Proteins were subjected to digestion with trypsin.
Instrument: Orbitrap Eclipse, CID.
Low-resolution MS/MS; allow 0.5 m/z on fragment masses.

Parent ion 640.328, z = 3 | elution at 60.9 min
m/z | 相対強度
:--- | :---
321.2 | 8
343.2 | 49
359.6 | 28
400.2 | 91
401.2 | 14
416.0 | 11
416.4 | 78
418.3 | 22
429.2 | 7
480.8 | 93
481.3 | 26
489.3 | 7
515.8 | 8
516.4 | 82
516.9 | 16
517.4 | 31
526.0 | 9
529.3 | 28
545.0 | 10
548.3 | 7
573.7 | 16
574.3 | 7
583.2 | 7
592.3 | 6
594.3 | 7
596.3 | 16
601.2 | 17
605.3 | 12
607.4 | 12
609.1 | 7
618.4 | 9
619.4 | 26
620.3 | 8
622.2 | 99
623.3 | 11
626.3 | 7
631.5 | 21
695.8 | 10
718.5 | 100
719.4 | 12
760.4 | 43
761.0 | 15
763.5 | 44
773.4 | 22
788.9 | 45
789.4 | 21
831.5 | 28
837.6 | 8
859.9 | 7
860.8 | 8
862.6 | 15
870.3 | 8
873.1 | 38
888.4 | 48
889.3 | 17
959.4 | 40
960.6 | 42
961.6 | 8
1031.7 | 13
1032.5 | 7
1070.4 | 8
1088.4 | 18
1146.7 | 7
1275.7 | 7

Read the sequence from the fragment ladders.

With m/z 640.328 and charge 3+, the precursor has a neutral mass of 1917.962 Da.

Stepping through the y ions from the C-terminus, beginning from water plus a proton (19.018):
y ion 343.2: +324.2 = residues not identified by this step
y ion 400.2: +57.0 = G
y ion 529.3: +129.1 = E
y ion 773.4: +244.1 = a gap (could be D + E, or F + P, or L/I + M, or M(+15.99) + P, in either order)
y ion 888.4: +115.0 = D
y ion 959.4: +71.0 = A
y ion 1088.4: +129.0 = E
From the last y ion up to MH+: 830.6 = residues not identified by this step

The b ladder begins at 1.007 (a proton) and is read from the N-terminus:
b ion 548.3: +547.3 = a gap (could be D + Q, or E + N, or G + W, or R + S, after taking off the terminal +304.21, in either order)
b ion 619.4: +71.1 = A
b ion 718.5: +99.1 = V
b ion 831.5: +113.0 = L/I
b ion 960.6: +129.1 = E
b ion 1031.7: +71.1 = A
b ion 1146.7: +115.0 = D
b ion 1275.7: +129.0 = E

From b 1275.7, y 529.3 and the neutral mass: 115.0 = D

Sequence with mass gaps: {547.3}AVLEADEDEG{324.2}. L is written for L/I.

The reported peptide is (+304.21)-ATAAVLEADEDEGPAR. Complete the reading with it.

(+304.21)-ATA accounts for the 547.3 gap (calc. 547.329).
PAR accounts for the 324.2 gap (calc. 324.191).
Peptide mass: 1917.960 Da (calculated).

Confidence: 99%
Interpreted peaks: 343.2 -> y(3)+, 400.2 -> y(4)+, 401.2 -> y(4)+ M+1, 416.4 -> b(6)++, 516.4 -> b(8)++, 529.3 -> y(5)+, 545.0 -> y(10)++, 548.3 -> b(3)+, 573.7 -> b(9)++, 592.3 -> y(11)-H2O++, 601.2 -> y(11)++, 619.4 -> b(4)+, 620.3 -> b(4)+ M+1, 626.3 -> y(6)-H2O+, 695.8 -> b(11)++, 718.5 -> b(5)+, 719.4 -> b(5)+ M+1, 760.4 -> b(12)++, 773.4 -> y(7)+, 788.9 -> b(13)++, 831.5 -> b(6)+, 837.6 -> b(14)++, 870.3 -> y(8)-H2O+, 873.1 -> b(15)++, 888.4 -> y(8)+, 889.3 -> y(8)+ M+1, 959.4 -> y(9)+, 960.6 -> b(7)+, 961.6 -> b(7)+ M+1, 1031.7 -> b(8)+, 1032.5 -> b(8)+ M+1, 1070.4 -> y(10)-H2O+, 1088.4 -> y(10)+, 1146.7 -> b(9)+, 1275.7 -> b(10)+